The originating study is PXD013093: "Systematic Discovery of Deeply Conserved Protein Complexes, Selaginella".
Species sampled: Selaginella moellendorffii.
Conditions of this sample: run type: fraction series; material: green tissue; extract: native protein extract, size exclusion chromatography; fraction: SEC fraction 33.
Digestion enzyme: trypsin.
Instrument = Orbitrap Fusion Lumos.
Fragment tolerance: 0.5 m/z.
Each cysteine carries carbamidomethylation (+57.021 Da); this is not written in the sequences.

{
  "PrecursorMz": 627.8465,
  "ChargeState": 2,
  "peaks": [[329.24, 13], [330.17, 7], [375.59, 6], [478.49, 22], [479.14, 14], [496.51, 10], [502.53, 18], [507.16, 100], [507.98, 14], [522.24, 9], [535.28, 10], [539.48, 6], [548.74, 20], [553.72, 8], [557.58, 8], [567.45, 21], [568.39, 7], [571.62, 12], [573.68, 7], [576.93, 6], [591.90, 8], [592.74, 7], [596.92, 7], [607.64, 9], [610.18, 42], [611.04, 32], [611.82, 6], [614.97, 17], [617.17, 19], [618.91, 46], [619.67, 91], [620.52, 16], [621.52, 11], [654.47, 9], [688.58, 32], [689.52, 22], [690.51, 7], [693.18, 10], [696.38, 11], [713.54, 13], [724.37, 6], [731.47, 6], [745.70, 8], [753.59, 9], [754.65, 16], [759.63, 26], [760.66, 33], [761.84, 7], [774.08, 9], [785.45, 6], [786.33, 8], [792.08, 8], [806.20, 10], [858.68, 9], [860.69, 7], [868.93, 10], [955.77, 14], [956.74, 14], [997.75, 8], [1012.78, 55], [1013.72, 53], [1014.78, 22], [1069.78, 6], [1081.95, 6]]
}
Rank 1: LEGPVAWDVLR
Assignment confidence: confident
Mods: none
Chemical formula: C58H91N15O16
Calculated monoisotopic mass: 1253.6768 Da
Mass error: +1.3 ppm
Intensity explained: 36%
Bond coverage: 7 of 10
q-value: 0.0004
Observed mass: 1253.678 Da
Order not fixed by the main ion series: D8-R11
Fragment annotation: 502.53 y(4), 688.58 y(5), 759.63 y(6), 858.68 y(7), 955.77 y(8), 1012.78 y(9), 507.16 y(9)²⁺, 571.62 y(10)²⁺, 496.51 b(5), 567.45 b(6), 753.59 b(7), 539.48 a(6), 478.49 b(5)-H2O or y(8)²⁺, 618.91 p-H2O²⁺, 568.39 b(6) M+1